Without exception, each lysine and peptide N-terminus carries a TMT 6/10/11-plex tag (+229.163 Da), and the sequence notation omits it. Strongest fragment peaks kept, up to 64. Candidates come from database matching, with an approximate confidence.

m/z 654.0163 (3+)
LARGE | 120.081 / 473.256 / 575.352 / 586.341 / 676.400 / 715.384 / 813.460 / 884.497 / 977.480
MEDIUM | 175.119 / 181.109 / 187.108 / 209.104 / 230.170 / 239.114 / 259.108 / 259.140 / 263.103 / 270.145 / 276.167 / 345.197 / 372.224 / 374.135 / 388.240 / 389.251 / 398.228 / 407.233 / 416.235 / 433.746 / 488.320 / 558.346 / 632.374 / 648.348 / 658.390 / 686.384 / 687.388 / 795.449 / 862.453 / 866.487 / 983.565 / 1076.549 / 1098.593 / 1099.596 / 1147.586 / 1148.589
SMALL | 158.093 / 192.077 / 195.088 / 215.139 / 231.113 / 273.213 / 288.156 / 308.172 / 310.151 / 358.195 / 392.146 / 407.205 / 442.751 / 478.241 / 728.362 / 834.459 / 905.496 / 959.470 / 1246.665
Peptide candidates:
- DAGLEFDVAHTSVLTR (high, 99%)
Precursor error: +0.3 ppm
Bonds covered: 15 of 15
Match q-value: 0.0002
Stretches of unproven order: none
Fragment ions:
  175.119 y1
  276.167 y2
  389.251 y3
  488.320 y4
  575.352 y5
  676.400 y6
  813.460 y7
  407.233 y7²⁺
  884.497 y8
  442.751 y8²⁺
  983.565 y9
  1098.593 y10
  345.197 b1
  416.235 b2
  473.256 b3
  586.341 b4
  715.384 b5
  862.453 b6
  977.480 b7
  1076.549 b8
  1147.586 b9
  158.093 y1-NH3
  259.140 y2-NH3
  372.224 y3-NH3
  658.390 y6-H2O
  795.449 y7-H2O
  866.487 y8-H2O
  433.746 y8-H2O²⁺
  398.228 b2-H2O
  959.470 b7-H2O
  388.240 a2
  558.346 a4
  687.388 a5
  834.459 a6
  648.348 p-NH3³⁺
  181.109 internal AH-CO
  187.108 internal SV
  209.104 internal AH
  215.139 internal LT
  239.114 internal HT
  263.103 internal FD
  270.145 internal TSV-H2O
  288.156 internal TSV
  308.172 internal VAH
  310.151 internal AHT
  374.135 internal EFD-H2O
  392.146 internal EFD
  120.081 imm(F)
  230.170 cleaved tag
  1099.596 y10+i
  1148.589 b9+i

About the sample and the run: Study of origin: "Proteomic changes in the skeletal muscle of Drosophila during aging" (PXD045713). The sample originates from Drosophila melanogaster. Digest: trypsin. The measurements used Orbitrap Fusion as the mass spectrometer and HCD for fragmentation.